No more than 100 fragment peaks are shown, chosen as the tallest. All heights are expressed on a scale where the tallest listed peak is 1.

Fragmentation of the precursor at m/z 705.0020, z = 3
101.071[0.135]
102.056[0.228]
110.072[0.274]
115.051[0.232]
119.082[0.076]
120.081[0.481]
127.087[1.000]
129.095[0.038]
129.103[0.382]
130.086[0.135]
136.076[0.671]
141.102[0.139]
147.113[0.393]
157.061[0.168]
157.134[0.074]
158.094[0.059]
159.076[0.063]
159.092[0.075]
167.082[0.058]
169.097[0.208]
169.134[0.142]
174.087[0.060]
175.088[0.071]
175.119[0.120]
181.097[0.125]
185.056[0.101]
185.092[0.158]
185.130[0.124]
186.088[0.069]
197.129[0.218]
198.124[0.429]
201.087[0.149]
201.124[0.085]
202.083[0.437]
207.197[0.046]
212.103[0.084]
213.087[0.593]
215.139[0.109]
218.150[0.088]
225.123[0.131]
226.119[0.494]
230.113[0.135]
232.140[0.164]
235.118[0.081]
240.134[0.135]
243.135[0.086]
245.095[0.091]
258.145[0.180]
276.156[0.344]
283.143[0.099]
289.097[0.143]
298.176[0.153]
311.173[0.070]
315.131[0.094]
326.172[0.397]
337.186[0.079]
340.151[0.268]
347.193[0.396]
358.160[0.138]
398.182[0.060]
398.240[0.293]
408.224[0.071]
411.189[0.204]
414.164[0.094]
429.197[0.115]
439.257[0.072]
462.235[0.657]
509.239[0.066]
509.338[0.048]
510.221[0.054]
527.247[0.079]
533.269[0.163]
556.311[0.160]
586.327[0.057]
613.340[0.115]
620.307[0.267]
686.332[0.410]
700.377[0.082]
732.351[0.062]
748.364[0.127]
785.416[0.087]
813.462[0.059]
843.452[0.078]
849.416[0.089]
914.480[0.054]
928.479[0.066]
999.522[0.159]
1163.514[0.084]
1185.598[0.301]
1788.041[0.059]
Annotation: 147.113 -> y1 +K, 218.150 -> y2 +A, 462.235 -> y4 +PM[+15.9949], 533.269 -> y5 +A, 620.307 -> y6 +S, 748.364 -> y7 +Q, 849.416 -> y8 +T, 202.083 -> b2 +SN, 414.164 -> b4 +PD, 527.247 -> b5 +I, 129.103 -> y1-H2O, 130.086 -> y1-NH3, 201.124 -> y2-NH3, 398.240 -> y4-CH4SO, 556.311 -> y6-CH4SO, 785.416 -> y8-CH4SO, 185.056 -> b2-NH3, 509.239 -> b5-H2O, 510.221 -> b5-NH3, 174.087 -> a2, 186.088 -> internal GGA, 315.131 -> internal GGAE, 326.172 -> internal PDI, 439.257 -> internal PDII, 586.327 -> internal PDIIF, 101.071 -> immonium Q, 102.056 -> immonium E, 120.081 -> immonium F, 136.076 -> immonium Y
Hits:
#1 SNPDIIFYGGAETQSAPM[+15.9949]AK (confidence 0.99)
Formula: C92H141N23O32S; Calculated monoisotopic mass: 2111.9834 Da; Precursor mass error: +0.4 ppm; Matched intensity: 37%; Bond coverage: 10 of 19; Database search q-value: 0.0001; Source protein: ABC-type transporter, periplasmic component: HAAT family (H16_A3630, Q0K5N4); Organism: Cupriavidus necator; Stretches of unproven order: S1-N2, P3-D4, I6-E12, P17-M18

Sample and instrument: The sample was sourced from Cupriavidus necator H16. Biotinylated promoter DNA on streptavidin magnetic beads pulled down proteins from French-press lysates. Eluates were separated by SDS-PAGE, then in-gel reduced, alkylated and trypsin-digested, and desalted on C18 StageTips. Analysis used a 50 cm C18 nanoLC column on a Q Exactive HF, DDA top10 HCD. The digestion used trypsin. Acquisition was done on Q Exactive HF. Where isotope peaks gave a fragment's charge, it was converted to its singly charged m/z.